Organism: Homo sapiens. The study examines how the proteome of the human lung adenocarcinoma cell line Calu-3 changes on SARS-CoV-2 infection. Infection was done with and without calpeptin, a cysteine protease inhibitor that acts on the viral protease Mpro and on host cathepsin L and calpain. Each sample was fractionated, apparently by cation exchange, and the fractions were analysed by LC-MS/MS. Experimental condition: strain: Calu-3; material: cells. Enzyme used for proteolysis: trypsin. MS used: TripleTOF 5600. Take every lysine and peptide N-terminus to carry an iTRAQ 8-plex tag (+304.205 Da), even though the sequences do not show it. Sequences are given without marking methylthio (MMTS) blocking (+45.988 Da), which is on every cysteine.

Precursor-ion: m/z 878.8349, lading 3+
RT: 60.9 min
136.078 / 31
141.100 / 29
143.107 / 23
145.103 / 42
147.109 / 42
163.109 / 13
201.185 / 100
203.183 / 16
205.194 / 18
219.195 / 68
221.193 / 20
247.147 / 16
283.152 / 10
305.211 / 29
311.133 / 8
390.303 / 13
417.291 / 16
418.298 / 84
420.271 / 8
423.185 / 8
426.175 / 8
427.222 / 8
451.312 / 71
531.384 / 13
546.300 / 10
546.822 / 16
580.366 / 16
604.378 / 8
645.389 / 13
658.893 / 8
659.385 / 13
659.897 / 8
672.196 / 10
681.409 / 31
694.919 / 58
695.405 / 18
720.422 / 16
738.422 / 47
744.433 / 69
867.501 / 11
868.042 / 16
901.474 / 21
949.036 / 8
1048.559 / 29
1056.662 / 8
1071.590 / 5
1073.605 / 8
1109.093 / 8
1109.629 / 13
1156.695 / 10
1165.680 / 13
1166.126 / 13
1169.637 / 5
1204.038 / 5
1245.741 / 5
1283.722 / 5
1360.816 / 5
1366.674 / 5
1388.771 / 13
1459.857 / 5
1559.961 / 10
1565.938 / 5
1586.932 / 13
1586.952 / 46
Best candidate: IISSDRDLLAVVFYGTEK - confident, 99%
Modified residues: only the fixed ones
Elemental formula: C106[13C]14H196N28[15N]2O35
Precursor mass error: -2.3 ppm
Explained intensity: 44%
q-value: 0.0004
Protein: X-ray repair cross-complementing protein 6 (XRCC6, P12956)
Residues: 75-92
Species: Homo sapiens
Neutral mass: 2633.483 Da
Assignments:
- 136.078: imm Y
- 305.211: whole tag
- 390.303: a1+
- 418.298: b1+
- 451.312: y1+
- 531.384: b2+
- 546.300: b7++
- 580.366: y2+
- 659.385: b9++
- 681.409: y3+
- 694.919: b10++
- 720.422: y4-H2O+
- 738.422: y4+
- 744.433: b11++
- 867.501: b13++
- 949.036: b14++
- 1048.559: y6+
- 1073.605: b7-H2O+
- 1109.093: y17++
- 1586.932: b12+